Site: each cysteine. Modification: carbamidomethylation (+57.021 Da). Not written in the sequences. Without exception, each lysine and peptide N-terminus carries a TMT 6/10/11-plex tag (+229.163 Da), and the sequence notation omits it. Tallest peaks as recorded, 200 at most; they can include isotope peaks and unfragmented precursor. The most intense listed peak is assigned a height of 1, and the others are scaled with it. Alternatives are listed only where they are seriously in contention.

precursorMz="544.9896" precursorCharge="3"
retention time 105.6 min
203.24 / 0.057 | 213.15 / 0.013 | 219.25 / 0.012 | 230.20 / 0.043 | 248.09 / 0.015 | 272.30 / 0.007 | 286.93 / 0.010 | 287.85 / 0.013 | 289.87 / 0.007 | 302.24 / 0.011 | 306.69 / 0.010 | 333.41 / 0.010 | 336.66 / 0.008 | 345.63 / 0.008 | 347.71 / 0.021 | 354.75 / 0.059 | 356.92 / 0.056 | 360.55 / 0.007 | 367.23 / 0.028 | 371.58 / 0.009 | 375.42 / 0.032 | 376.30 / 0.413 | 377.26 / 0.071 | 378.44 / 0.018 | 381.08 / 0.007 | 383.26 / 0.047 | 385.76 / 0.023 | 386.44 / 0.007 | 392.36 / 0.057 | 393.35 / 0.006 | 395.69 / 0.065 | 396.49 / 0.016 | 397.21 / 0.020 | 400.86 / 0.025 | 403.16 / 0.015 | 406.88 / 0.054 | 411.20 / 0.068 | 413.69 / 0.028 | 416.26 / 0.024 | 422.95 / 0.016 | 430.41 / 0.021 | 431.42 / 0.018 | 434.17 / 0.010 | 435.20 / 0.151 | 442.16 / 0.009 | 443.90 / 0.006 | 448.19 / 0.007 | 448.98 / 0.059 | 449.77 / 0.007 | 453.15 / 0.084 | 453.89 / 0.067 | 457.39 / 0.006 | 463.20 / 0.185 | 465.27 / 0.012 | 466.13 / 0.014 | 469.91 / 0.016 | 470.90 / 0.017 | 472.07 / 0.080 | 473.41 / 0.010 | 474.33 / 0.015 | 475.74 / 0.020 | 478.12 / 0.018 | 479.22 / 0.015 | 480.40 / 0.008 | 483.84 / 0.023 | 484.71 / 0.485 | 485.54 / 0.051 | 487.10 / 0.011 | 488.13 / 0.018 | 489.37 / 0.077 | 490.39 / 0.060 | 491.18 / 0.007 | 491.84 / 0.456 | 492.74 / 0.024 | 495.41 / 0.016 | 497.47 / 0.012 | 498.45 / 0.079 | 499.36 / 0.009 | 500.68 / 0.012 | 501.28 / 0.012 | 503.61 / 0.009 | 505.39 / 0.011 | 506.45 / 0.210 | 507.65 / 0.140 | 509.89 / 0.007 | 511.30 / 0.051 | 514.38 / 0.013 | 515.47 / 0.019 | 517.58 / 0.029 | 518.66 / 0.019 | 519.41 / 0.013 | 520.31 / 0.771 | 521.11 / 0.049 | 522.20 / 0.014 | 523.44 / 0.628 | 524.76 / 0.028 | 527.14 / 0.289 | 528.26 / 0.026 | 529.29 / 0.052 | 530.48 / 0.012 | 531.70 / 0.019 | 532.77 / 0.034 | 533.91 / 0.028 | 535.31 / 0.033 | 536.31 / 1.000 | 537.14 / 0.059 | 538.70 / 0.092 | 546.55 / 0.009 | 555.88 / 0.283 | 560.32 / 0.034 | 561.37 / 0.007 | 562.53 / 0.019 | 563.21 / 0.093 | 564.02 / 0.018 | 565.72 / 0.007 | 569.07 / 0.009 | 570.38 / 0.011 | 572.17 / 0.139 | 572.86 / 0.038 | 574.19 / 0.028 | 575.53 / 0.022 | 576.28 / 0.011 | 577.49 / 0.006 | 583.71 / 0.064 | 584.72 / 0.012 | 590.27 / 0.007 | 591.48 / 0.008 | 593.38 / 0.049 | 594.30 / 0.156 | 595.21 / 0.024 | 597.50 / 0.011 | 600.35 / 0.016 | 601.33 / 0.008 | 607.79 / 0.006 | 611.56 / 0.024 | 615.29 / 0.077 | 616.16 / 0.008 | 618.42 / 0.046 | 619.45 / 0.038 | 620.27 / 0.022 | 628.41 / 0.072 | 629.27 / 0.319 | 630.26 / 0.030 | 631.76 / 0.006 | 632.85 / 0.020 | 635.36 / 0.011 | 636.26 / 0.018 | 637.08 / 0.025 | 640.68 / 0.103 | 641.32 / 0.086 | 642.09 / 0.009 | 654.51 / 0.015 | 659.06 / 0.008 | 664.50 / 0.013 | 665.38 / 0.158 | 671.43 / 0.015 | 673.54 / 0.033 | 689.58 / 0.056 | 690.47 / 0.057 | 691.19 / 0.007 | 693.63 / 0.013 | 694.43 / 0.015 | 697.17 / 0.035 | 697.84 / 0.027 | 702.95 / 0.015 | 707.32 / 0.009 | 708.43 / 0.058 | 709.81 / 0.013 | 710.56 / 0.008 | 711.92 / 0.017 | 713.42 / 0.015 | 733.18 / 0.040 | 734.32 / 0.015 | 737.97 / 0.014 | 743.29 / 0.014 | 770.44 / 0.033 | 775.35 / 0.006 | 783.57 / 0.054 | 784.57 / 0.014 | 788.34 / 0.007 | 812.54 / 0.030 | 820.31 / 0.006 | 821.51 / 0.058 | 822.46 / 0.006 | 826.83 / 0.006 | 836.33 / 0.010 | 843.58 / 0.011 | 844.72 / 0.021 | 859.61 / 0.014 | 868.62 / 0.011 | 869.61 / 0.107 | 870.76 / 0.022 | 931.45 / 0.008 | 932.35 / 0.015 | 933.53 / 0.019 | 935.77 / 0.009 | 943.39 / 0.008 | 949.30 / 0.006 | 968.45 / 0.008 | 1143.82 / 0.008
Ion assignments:
m/z 376.30: y1 +K
m/z 523.44: y2 +F
m/z 594.30: y3 +A
m/z 665.38: y4 +A
m/z 812.54: y5 +M[Oxidation]
m/z 406.88: y5²⁺
m/z 463.20: y6²⁺ +L
m/z 367.23: b1 +H
m/z 593.38: b3 +IL
m/z 708.43: b4 +D
m/z 821.51: b5 +L
m/z 484.71: b6²⁺ +M[Oxidation]
m/z 520.31: b7²⁺ +A
m/z 555.88: b8²⁺ +A
m/z 629.27: b9²⁺ +F
m/z 506.45: y2-NH3
m/z 377.26: y1 M+1
m/z 595.21: y3 M+1
m/z 822.46: b5 M+1
Candidates, best first:
* HILDLM[Oxidation]AAFK (firm)
Modifications: oxidation on M6
Chemical formula: C70[13C]8H127N15[15N]2O18S
Monoisotopic mass: 1631.9475 Da
Precursor error: -0.3 ppm
Cleavages seen: 8 of 9
Protein: beta-N-acetylhexosaminidase (PAPYR_883, A0ABQ8UT37)
Species: Paratrimastix pyriformis
Observed mass: 1631.947 Da
Order not fixed by the main ion series: none

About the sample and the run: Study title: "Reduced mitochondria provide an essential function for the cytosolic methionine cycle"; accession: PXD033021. Sample from Paratrimastix pyriformis. Sample conditions: material: cells; tmt channels: differential centrifugation subcellular fractions (LOPIT). The peptides come from proteins digested with trypsin. Which instrument and fragmentation? Orbitrap Fusion and CID. Fragments were measured at unit resolution, so match them within 0.5 m/z.